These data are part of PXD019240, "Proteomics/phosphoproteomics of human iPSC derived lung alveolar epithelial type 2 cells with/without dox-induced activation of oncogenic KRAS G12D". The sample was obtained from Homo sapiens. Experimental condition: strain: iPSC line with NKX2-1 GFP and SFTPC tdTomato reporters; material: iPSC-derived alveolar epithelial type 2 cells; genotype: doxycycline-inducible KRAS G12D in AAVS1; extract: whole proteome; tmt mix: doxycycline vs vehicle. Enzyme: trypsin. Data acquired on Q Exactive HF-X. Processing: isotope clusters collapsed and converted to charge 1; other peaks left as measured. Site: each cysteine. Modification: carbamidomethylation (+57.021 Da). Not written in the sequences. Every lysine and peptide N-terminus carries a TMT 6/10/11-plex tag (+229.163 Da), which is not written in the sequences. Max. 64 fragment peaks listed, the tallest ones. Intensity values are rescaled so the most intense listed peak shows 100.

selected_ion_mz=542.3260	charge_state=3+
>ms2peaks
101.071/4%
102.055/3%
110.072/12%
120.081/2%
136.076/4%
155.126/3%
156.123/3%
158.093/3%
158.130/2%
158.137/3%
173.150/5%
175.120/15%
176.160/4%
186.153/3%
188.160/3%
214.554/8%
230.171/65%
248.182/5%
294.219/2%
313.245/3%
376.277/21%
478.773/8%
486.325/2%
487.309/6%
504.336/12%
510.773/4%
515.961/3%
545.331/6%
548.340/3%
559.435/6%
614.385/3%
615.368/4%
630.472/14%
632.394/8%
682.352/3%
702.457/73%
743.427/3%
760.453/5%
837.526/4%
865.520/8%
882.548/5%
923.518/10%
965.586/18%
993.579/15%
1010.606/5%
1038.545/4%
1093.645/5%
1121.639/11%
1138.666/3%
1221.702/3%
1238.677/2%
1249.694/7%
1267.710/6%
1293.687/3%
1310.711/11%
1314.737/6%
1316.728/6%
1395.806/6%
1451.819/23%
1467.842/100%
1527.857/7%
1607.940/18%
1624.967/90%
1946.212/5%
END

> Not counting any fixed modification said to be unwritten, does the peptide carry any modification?
No, none to report.

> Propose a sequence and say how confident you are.
KDYQQQK (prob. 99%)

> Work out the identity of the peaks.
parent = 1624.967, b2 = 702.457, cleaved tag = 230.171, y1 = 376.277, a4 = 965.586, b4 = 993.579, y2 = 504.336, b5 = 1121.639, y5 = 923.518, b3 = 865.520, y3 = 632.394, b6 = 1249.694, y2-NH3 = 487.309, a1 = 559.435, a5 = 1093.645, y4 = 760.453, imm(Q) = 101.071, y3-NH3 = 615.368, y6 = 1038.545, a3 = 837.526, imm(Y) = 136.076, y6-H2O²⁺ = 510.773, a6 = 1221.702, y3-H2O = 614.385, y4-NH3 = 743.427, b1²⁺ = 294.219, y2-H2O = 486.325

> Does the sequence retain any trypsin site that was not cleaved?
Yes, 1; the enzyme did not cut after K1.

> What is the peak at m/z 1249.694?
You are looking at b6 at m/z 1249.694, which corresponds to the first 6 residues (KDYQQQ), charge 1+.